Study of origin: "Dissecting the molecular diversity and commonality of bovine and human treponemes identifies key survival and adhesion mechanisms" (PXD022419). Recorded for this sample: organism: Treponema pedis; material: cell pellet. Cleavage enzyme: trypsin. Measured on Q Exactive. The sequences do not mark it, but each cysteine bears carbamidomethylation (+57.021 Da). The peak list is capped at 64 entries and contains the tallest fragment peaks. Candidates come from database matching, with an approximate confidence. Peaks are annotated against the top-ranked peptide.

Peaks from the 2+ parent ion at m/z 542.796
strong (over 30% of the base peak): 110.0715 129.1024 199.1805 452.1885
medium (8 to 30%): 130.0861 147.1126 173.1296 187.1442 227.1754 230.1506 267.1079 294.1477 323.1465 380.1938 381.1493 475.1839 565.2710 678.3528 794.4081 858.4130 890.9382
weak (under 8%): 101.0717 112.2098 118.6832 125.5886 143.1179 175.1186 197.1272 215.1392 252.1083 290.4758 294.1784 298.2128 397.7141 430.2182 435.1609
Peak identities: 199.1805 [a(2)+], 129.1024 [y(1)-H2O+], 452.1885 [internal-ANHE], 110.0715 [immonium H], 227.1754 [b(2)+], 147.1126 [y(1)+], 858.4130 [y(7)+], 323.1465 [internal-ANH], 130.0861 [y(1)-NH3+], 678.3528 [b(6)+], 267.1079 [internal-HE], 294.1477 [y(2)+], 230.1506 [y(2)-CH4SO+], 381.1493 [internal-NHE], 380.1938 [internal-HEI], 298.2128 [b(3)+], 252.1083 [internal-NH]
Candidate: LIANHEIM[+15.9949]K
Match confidence: 99%
PTMs: oxidation on M8 | Formula: C47H81N13O14S | Share of listed intensity explained: 70% | Protein match: Glycine reductase complex protein GrdC (grdC, S6A7X5) | Protein positions: 126-134